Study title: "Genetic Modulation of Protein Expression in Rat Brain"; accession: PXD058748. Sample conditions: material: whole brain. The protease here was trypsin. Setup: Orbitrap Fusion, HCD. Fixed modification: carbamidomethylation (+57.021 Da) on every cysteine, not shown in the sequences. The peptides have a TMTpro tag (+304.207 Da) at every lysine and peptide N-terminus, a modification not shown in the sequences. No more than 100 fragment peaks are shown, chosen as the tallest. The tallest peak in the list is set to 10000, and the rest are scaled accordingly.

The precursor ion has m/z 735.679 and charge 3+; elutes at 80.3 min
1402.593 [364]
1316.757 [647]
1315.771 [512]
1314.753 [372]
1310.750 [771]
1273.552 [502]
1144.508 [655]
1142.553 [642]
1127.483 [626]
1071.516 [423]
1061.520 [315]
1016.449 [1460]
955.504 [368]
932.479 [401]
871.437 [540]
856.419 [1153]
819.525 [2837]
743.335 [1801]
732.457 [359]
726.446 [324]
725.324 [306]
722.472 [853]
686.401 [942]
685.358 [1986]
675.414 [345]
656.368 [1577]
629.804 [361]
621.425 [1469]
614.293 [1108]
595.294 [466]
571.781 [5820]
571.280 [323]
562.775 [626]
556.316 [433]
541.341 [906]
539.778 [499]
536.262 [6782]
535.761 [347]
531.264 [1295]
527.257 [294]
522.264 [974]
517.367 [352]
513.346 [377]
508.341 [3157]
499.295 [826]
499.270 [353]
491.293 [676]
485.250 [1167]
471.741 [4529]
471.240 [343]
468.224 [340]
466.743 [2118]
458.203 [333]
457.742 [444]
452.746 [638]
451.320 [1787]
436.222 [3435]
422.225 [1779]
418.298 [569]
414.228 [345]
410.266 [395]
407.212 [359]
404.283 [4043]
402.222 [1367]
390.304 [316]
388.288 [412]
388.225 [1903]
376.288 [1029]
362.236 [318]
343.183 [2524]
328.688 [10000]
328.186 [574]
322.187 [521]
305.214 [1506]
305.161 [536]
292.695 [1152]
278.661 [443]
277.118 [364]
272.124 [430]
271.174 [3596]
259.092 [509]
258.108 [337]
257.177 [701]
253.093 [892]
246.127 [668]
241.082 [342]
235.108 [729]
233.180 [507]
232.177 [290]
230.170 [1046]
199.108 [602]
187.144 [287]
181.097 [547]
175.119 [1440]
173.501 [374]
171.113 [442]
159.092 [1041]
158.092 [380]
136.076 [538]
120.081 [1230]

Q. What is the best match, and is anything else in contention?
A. VHDFEEQCIEEYFR (99%)

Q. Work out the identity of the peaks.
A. 120.081 -> immonium F, 136.076 -> immonium Y, 158.092 -> y1-NH3, 175.119 -> y1, 271.174 -> b2 2+, 305.161 -> y2-NH3, 305.214 -> cleaved tag, 322.187 -> y2, 328.688 -> b3 2+, 376.288 -> a1, 402.222 -> b4 2+, 404.283 -> b1, 457.742 -> b5-H2O 2+, 466.743 -> b5 2+, 468.224 -> y3-NH3, 485.250 -> y3, 513.346 -> a2, 522.264 -> b6-H2O 2+, 531.264 -> b6 2+, 541.341 -> b2, 595.294 -> b7 2+, 614.293 -> y4, 656.368 -> b3, 725.324 -> y5-H2O, 743.335 -> y5, 856.419 -> y6, 932.479 -> b5, 1016.449 -> y7, 1061.520 -> b6, 1127.483 -> y8-NH3, 1144.508 -> y8, 1273.552 -> y9, 1402.593 -> y10

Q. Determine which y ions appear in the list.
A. y1, y2, y3, y4, y5, y6, y7, y8, y9 and y10.